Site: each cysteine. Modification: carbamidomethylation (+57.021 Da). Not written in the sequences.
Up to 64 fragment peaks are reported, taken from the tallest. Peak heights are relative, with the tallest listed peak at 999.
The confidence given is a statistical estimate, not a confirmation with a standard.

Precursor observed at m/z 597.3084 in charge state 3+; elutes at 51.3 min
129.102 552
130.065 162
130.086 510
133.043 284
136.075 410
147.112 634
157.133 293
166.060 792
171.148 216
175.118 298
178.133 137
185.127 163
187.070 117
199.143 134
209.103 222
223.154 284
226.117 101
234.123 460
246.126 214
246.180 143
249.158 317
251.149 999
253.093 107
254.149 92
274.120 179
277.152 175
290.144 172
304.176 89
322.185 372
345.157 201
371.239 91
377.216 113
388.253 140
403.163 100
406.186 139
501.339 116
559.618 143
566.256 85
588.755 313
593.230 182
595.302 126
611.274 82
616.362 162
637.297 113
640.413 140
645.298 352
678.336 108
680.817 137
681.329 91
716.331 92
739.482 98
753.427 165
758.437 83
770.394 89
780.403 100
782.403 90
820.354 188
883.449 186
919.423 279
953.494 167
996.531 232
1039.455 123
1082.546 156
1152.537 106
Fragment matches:
y1-H2O+	129.102
y1-NH3+	130.086
Imm-C(cam)	133.043
y1+	147.112
a2+	223.154
y2+	246.180
b2+	251.149
b3-H2O+	304.176
b3+	322.185
int(ALC)	345.157
y7++	377.216
y4+	388.253
int(CLE)	403.163
y5+	501.339
y15+++	559.618
b5+	595.302
y6+	616.362
b11++	645.298
y12++	678.336
y7+	753.427
y14++	770.394
y9+	953.494
y10+	1082.546
Possible sequences:
#1 IHALCLEAEHDIAAVK | very high
PTMs: only the fixed ones | Elemental formula: C78H128N22O24S | Calculated monoisotopic mass: 1788.9193 Da | Backbone bonds with an ion: 13 of 15 | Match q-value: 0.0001 | Organism: Nitrospira moscoviensis | Residues the ladder does not order: A8-E9

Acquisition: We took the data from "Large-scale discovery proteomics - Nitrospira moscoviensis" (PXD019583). This one is from Nitrospira moscoviensis. Sample details: run type: fraction series; strain: M-1; genome: NZ_CP011801.1; material: cells; medium: NOB mineral salts medium with nitrite; setting: membrane bioreactor, steady state; extract: soluble protein fraction, high pH reversed-phase fractionated; fraction: high pH fraction 4. Cleavage enzyme: trypsin. The measurements were made on Q Exactive.